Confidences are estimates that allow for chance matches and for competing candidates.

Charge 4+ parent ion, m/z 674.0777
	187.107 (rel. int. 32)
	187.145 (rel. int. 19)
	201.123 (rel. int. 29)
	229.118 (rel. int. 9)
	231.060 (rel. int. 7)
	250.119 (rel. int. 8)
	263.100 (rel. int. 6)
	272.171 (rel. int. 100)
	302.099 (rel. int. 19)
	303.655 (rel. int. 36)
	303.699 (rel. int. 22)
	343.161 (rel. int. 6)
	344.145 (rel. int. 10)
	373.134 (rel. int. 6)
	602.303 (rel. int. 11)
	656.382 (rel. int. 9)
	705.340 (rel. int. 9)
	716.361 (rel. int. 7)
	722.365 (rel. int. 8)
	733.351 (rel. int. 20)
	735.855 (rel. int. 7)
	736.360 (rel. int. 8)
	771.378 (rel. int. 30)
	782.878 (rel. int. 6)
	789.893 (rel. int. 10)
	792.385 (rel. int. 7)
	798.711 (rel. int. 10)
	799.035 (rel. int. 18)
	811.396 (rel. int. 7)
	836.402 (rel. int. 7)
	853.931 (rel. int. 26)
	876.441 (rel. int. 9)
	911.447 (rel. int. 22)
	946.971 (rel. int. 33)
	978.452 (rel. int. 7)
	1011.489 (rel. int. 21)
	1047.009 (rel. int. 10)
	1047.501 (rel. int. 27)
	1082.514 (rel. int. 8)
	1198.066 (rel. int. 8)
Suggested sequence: VSLDDAAEADKIFDMLMGDRVEPR - 99%
Cleavages seen: 13 of 23; From protein: DNA gyrase subunit B (gyrB, A0AAX1K3A2); Protein positions: 612-635; Taxon: Streptococcus mutans; Observed mass: 2692.282 Da; Order not shown by the fragments: V1-S2, F13-D14, M15-D19, R20-E22, P23-R24
Peak labels:
  187.107 b2
  201.123 int SL
  229.118 int LD
  231.060 int DD
  263.100 int FD
  272.171 y2
  302.099 int DDA
  343.161 int AAEA
  344.145 int LDD
  373.134 int DDAA
  602.303 y10 2+
  656.382 y5
  733.351 y12 2+
  789.893 y13 2+
  798.711 y21 3+
  811.396 y7-NH3
  836.402 y22 3+
  853.931 y14 2+
  911.447 y15 2+
  946.971 y16 2+
  1011.489 y17 2+
  1047.009 y18 2+
  1082.514 y19 2+

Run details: Organism of origin: Streptococcus mutans serotype C. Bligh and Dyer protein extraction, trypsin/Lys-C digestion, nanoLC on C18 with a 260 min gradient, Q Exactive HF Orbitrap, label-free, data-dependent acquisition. Sample details: material: cytoplasmic membrane; medium: Terleckyj defined medium; genotype: wild type. The proteins had been digested by trypsin. Data were collected on Q Exactive HF.